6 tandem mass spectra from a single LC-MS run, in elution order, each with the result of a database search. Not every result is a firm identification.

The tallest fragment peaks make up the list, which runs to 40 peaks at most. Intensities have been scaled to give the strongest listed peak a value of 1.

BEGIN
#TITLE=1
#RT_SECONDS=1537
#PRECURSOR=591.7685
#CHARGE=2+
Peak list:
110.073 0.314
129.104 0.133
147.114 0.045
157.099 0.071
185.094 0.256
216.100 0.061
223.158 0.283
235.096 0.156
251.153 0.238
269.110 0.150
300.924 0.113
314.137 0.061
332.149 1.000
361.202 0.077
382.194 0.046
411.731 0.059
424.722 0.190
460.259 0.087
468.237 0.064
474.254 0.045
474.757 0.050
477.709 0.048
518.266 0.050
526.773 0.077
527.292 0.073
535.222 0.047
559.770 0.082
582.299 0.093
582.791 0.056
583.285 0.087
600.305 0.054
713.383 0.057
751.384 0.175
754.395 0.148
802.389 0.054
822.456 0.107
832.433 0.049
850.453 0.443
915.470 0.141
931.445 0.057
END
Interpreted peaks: no ion series assigned
Candidate: no peptide assigned

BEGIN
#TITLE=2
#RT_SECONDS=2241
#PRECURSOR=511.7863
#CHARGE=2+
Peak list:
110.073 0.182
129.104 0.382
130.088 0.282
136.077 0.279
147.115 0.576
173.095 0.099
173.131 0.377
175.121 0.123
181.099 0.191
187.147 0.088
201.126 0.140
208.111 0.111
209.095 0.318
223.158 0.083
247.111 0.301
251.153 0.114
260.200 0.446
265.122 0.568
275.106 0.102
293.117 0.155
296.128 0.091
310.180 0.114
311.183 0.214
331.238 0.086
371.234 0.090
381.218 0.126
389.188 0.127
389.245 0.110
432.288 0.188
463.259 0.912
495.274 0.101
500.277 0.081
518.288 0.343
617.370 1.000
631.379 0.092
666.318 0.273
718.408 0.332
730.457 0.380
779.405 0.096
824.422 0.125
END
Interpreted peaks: 617.370 [y(6)]; 147.115 [y(1)]; 265.122 [a(2)]; 260.200 [y(2)]; 129.104 [y(1)-H2O]; 730.457 [y(7)]; 130.088 [y(1)-NH3]; 136.077 [immonium Y]; 432.288 [y(4)]; 293.117 [b(2)]; 275.106 [b(2)-H2O]; 173.095 [internal TA]; 331.238 [y(3)]
Candidate: EYIGQTALK, 98%

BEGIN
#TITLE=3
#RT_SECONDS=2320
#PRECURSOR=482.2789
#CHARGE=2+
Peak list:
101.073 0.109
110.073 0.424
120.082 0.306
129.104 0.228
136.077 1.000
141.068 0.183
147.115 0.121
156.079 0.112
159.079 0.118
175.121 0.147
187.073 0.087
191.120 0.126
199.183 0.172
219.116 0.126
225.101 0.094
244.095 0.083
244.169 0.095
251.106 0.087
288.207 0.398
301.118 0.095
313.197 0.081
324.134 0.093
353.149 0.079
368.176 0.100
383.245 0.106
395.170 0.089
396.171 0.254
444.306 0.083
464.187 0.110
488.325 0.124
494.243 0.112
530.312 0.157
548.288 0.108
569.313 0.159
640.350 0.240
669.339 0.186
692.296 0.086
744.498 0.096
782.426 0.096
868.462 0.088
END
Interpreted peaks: 288.207 [y(2)]; 120.082 [immonium F]; 175.121 [y(1)]; 488.325 [y(4)]
Candidate: DGRFTVIR, 40%

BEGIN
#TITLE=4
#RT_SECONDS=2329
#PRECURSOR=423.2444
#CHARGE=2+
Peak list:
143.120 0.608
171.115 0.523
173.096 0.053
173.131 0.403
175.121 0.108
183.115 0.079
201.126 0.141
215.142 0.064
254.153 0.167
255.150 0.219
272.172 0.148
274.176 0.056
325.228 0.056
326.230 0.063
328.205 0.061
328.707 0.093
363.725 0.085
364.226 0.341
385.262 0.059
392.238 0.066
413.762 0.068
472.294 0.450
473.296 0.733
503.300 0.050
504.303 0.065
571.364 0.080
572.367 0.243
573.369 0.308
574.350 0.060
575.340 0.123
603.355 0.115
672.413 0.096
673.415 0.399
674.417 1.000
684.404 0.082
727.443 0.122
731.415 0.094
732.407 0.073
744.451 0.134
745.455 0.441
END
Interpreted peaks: no ion series assigned
Candidate: no confident match

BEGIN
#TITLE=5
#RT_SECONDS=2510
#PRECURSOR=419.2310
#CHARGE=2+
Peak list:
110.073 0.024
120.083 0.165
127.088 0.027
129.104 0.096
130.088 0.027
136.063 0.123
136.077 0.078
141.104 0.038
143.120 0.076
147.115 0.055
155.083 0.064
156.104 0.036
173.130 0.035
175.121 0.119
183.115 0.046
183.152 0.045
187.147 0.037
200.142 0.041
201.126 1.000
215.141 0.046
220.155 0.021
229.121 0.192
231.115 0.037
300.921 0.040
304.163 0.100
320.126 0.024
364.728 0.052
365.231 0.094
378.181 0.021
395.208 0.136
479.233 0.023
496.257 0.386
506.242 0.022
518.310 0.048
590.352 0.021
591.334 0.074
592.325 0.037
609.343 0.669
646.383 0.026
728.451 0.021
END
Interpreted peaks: 201.126 [a(2)]; 609.343 [y(5)]; 496.257 [y(4)]; 229.121 [b(2)]; 395.208 [y(3)]; 175.121 [y(1)]; 136.077 [immonium Y]; 591.334 [y(5)-H2O]; 215.141 [internal LT]; 187.147 [internal LT-CO]; 479.233 [y(4)-NH3]; 378.181 [y(3)-NH3]
Candidate: DILTGYR, 80%

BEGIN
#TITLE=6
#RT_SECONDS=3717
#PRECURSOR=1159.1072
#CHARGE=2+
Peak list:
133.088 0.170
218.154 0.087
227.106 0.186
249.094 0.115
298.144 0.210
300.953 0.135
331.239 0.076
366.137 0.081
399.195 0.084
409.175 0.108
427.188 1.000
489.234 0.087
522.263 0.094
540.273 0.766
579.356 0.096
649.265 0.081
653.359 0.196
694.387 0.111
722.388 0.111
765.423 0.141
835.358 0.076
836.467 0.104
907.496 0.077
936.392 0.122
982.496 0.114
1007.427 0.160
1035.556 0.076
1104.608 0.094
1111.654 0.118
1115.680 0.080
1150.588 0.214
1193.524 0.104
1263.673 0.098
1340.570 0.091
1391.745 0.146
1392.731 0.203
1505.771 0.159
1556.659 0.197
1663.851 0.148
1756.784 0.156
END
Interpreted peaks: no ion series assigned
Candidate: unidentified

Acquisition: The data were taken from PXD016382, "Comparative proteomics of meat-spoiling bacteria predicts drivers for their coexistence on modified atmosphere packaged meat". Sample details: material: bacterial cells; medium: meat simulation medium; time: exponential growth phase. Peptides were generated by digestion with trypsin. The mass spectrometer used was Q Exactive HF-X, with HCD as the fragmentation method.